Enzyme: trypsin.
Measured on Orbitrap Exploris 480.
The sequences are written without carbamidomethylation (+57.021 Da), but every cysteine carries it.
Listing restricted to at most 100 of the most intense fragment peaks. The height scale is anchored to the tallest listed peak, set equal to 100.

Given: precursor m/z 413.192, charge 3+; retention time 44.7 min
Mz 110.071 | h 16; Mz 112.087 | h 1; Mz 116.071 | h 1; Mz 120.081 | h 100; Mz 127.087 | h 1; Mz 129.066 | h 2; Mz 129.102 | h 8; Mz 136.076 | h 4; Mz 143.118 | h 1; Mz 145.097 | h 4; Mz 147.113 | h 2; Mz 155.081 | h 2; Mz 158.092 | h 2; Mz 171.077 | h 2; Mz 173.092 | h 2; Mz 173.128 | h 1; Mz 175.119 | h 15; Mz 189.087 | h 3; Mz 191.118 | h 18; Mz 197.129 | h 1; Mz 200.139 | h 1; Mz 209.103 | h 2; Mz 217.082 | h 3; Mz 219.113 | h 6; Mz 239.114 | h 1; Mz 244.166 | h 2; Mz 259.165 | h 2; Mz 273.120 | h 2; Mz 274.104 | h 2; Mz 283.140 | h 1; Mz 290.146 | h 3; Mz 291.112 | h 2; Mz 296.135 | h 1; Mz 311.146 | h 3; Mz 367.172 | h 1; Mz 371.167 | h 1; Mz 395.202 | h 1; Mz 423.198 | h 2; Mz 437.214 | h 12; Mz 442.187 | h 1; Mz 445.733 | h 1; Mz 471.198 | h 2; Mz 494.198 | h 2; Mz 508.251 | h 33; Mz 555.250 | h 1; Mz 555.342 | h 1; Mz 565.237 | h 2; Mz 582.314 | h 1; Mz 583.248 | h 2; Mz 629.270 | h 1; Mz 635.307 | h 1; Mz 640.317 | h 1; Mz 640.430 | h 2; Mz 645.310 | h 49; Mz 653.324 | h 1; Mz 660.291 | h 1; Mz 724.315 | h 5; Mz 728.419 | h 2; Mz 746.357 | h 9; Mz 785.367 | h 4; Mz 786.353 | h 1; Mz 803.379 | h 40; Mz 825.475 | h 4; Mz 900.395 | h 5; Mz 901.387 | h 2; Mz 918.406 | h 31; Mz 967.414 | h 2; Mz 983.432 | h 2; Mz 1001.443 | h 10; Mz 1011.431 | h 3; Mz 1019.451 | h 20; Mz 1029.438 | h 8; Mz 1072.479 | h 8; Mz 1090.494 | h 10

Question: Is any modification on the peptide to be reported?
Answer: Modifications to report: none.

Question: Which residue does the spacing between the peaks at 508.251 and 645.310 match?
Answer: The match is histidine (H): gap 137.059, residue mass 137.059.

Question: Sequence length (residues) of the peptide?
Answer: 11 residues in total.

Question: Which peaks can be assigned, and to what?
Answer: 175.119 = y1 +R, 290.146 = y2 +D, 437.214 = y3 +F, 508.251 = y4 +A, 645.310 = y5 +H, 746.357 = y6 +T, 803.379 = y7 +G, 918.406 = y8 +D, 1019.451 = y9 +T, 1090.494 = y10 +A, 219.113 = b2 +FA, 158.092 = y1-NH3, 273.120 = y2-NH3, 785.367 = y7-H2O, 786.353 = y7-NH3, 900.395 = y8-H2O, 901.387 = y8-NH3, 1001.443 = y9-H2O, 1072.479 = y10-H2O, 191.118 = a2, 145.097 = int(AT-CO), 155.081 = int(AT-H2O), 173.092 = int(AT), 189.087 = int(TD-CO), 209.103 = int(HA), 217.082 = int(TD), 239.114 = int(TH), 274.104 = int(TDG), 296.135 = int(GTH), 367.172 = int(GTHA), 471.198 = int(HAFD), 110.071 = imm H, 112.087 = imm R-NH3, 120.081 = imm F

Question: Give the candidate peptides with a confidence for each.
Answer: FATDGTHAFDR
Reliability: 99%
Runners-up: none found

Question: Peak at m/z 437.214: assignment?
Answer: m/z 437.214 is labelled y3, which refers to the last 3 residues (FDR), charge 1+.

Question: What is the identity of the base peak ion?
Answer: m/z 120.081 represents imm F, namely the immonium ion of phenylalanine.

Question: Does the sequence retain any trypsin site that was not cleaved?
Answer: Zero missed sites.